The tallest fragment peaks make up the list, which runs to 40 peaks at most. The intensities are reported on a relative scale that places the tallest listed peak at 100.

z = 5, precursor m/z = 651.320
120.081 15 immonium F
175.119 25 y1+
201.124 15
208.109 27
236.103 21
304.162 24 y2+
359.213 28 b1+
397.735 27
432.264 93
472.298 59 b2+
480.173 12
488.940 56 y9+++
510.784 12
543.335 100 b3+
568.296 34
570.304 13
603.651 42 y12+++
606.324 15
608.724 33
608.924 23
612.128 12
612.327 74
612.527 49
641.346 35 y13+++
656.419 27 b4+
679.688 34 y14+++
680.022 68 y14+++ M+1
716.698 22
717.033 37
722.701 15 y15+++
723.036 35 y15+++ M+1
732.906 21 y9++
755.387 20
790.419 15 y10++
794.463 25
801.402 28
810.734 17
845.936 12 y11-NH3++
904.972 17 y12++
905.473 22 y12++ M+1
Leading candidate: [TMT6plex]-ELALS[Phospho]S[Phospho]PEDLTQDFEELK[TMT6plex]REER
How sure: 95%
Mods: a TMT 6/10/11-plex tag on the N-terminus, phosphorylation on S5, phosphorylation on S6 and a TMT 6/10/11-plex tag on K18
Calculated mass: 3251.5406 Da
Intensity explained: 52%
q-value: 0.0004
Species: Mus musculus
Order taken from the database: S5-P7, T11-Q12, F14-E20

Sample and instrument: Origin (species): Mus musculus. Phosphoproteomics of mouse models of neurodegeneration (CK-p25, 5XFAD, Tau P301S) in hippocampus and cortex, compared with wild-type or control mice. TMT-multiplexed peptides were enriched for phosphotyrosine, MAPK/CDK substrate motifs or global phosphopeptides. The digest was prepared with trypsin. The peptide ions were fragmented by HCD.